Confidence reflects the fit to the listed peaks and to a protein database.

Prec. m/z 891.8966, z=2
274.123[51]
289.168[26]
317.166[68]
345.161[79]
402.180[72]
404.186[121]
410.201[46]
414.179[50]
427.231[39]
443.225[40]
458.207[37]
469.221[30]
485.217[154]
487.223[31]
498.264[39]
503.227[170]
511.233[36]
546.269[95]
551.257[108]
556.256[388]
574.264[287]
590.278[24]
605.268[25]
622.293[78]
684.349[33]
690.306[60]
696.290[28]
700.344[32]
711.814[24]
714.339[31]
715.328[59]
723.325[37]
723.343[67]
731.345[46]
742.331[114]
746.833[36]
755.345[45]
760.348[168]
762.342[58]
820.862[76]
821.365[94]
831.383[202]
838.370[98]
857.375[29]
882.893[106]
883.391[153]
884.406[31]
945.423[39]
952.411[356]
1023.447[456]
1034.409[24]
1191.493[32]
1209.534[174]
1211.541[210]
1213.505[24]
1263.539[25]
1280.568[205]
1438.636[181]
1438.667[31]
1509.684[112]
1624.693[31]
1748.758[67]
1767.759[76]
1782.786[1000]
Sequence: AAMAGTAWANDTAFDNR - very strong
PTMs: none; Chemical formula: C75H111N23O26S; Calculated monoisotopic mass: 1781.7791 Da; Precursor error: -0.3 ppm; Explained intensity: 80%; Organism: Caulobacter vibrioides; Observed mass: 1781.779 Da; Residues whose order the peaks leave open: D15-R17
Peak assignments: 274.123: b3, 317.166: a4, 345.161: b4, 402.180: b5, 404.186: y3, 485.217: b6-H2O, 503.227: b6, 546.269: a7, 551.257: y4, 556.256: b7-H2O, 574.264: b7, 605.268: y10^2+, 622.293: y5, 723.343: y6, 742.331: b8-H2O, 746.833: y14-NH3^2+, 755.345: y14^2+, 760.348: b8, 820.862: y15^2+, 821.365: y15^2+ M+1, 831.383: b9, 838.370: y7, 882.893: precursor-H2O^2+, 883.391: precursor-NH3^2+, 945.423: b10, 952.411: y8, 1023.447: y9, 1209.534: y10, 1263.539: y11-NH3, 1280.568: y11, 1438.636: y13, 1509.684: y14, 1782.786: precursor

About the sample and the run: Organism: Caulobacter vibrioides NA1000. Sample details: strain: NA1000; medium: PYE. Protein cleavage by trypsin. The data come from timsTOF Pro.